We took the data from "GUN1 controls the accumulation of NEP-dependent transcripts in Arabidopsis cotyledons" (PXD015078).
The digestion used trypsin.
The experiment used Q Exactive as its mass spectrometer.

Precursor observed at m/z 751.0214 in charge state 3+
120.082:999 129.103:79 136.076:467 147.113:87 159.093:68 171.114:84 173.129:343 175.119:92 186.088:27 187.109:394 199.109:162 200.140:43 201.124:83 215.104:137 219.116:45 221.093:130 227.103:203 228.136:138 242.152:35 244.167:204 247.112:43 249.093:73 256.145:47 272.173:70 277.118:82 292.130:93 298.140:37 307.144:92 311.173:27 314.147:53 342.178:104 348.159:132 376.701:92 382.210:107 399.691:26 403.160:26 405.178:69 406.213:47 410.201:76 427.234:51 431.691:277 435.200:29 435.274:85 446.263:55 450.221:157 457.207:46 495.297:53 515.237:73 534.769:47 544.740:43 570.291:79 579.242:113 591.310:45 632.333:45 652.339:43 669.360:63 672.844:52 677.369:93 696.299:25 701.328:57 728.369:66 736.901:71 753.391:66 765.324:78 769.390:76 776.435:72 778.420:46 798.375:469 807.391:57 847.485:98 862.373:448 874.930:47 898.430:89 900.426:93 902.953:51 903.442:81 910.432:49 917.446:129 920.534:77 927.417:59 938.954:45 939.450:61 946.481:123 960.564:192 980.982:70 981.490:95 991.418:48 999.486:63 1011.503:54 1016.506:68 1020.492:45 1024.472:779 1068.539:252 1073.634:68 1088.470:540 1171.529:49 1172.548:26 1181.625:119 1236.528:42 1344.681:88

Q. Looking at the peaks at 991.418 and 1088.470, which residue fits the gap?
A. Gap: 97.052 | Match: proline (P) | Residue mass: 97.053

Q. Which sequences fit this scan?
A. INNLDVTM[+15.9949]VFPEPWC[+57.0215]M[+15.9949]PR
Assignment confidence: 0.99
Runners-up: none

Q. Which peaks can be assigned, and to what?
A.
120.082 → imm(F)
1024.472 → y8-CH4SO
1088.470 → y8
798.375 → y6-CH4SO
862.373 → y6
431.691 → y6^2+
228.136 → b2
348.159 → internal VTM[+15.9949]
917.446 → b8
579.242 → y4
342.178 → b3
900.426 → b8-NH3
175.119 → y1
570.291 → b5
765.324 → y5
272.173 → y2
159.093 → imm(W)
1016.506 → b9
753.391 → b7-NH3
999.486 → b9-NH3
669.360 → b6
927.417 → y7-CH4SO
991.418 → y7
457.207 → internal NNLD
652.339 → b6-NH3
544.740 → y8^2+
200.140 → a2
399.691 → y6-CH4SO^2+

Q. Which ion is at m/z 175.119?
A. The peak at m/z 175.119 is y1: the last residue (R), charge 1+.

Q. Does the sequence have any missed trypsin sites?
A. No missed cleavages.

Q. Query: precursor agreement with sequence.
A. The deviation from the calculated m/z of 751.0163 is +6.7 ppm.